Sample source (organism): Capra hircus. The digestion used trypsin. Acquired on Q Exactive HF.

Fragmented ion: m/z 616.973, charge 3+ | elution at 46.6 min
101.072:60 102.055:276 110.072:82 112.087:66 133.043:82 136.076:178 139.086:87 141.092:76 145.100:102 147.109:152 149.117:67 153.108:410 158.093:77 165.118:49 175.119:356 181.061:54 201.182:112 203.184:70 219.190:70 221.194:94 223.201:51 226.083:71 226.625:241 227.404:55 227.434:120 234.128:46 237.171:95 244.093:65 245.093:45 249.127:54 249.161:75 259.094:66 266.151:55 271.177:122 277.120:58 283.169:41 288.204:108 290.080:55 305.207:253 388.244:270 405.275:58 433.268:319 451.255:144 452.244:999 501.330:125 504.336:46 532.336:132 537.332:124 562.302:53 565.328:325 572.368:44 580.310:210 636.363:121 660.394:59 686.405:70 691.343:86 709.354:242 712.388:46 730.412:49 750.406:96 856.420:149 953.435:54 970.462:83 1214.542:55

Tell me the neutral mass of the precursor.
Result 1847.897 Da; calc: (m/z − 1.00728) × 3.

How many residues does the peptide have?
Peptide length = 12 residues.

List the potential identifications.
[iTRAQ8plex]-M[Oxidation]LANENFEEYLR - almost certain

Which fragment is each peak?
452.24 (b1); 175.12 (y1); 565.33 (b2); 102.06 (immonium E); 709.35 (y5); 580.31 (y4); 136.08 (immonium Y); 856.42 (y6); 501.33 (b2-CH4SO); 537.33 (a2); 271.18 (y2-NH3); 636.36 (b3); 288.20 (y2); 750.41 (b4); 691.34 (y5-H2O); 970.46 (y7); 158.09 (y1-NH3); 226.08 (NE-H2O internal); 112.09 (immonium R-NH3); 259.09 (EE internal); 244.09 (NE internal); 277.12 (FE internal); 953.44 (y7-NH3); 562.30 (y4-H2O); 572.37 (b3-CH4SO)

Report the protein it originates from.
Retinol binding protein 1 (CRBP1, A0A075VRE8), residues 11 to 22; number of other genes with the same peptide: 1.

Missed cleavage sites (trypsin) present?
Missed sites: 0.

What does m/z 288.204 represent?
Assignment for m/z 288.204: y2, i.e. the last 2 residues (LR), charge 1+.

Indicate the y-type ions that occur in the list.
y1, y2, y4, y5, y6 and y7.